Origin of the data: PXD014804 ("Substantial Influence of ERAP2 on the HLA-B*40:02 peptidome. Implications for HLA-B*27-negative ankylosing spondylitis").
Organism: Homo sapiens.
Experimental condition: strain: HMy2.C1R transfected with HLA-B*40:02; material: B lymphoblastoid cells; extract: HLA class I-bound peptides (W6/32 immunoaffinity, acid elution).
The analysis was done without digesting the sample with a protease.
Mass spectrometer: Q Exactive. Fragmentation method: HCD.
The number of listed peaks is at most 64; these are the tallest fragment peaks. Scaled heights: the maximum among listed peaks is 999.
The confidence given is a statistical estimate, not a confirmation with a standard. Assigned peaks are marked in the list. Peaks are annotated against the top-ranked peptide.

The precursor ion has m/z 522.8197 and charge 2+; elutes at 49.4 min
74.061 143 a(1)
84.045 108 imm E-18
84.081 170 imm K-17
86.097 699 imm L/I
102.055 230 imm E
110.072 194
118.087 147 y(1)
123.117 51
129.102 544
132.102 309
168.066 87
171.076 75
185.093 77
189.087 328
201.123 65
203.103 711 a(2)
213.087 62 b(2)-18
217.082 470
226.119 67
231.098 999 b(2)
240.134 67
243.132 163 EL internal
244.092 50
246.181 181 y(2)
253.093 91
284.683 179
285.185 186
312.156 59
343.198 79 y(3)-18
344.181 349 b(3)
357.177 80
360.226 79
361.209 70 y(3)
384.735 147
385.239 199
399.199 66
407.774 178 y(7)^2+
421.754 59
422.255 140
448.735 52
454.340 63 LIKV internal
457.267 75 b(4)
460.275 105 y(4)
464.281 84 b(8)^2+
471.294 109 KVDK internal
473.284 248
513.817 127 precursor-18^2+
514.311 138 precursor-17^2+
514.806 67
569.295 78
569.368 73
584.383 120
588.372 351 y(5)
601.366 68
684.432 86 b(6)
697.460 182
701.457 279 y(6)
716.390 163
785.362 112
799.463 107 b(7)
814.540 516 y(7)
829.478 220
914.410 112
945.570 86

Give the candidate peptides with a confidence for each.
1. TELIKVDKV, 0.99

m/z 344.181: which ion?
mz=344.181; ion=b(3); description=the first 3 residues (TEL), charge 1+